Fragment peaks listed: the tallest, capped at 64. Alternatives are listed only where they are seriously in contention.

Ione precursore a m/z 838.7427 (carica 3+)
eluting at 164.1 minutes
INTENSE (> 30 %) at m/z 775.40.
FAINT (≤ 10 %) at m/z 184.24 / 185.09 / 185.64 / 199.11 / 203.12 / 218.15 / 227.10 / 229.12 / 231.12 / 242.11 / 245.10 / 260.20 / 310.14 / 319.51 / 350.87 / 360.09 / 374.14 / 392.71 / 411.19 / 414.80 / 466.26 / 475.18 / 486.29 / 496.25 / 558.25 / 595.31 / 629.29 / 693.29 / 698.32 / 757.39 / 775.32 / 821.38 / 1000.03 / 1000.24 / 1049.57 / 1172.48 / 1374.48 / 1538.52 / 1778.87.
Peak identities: y2 at 260.20 | y4 at 486.29 | b2 at 231.12 | a2 at 203.12
Peptide candidates:
1) MVEADGM(ox)ILGSPTYFADITPELK (weak)
Observed mass: 2513.206 Da

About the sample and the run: The sample is from Chlorobaculum tepidum TLS. The sample: material: whole cell lysate; time: 40 hours post incubation. Digestion: trypsin. Acquired with HCD fragmentation.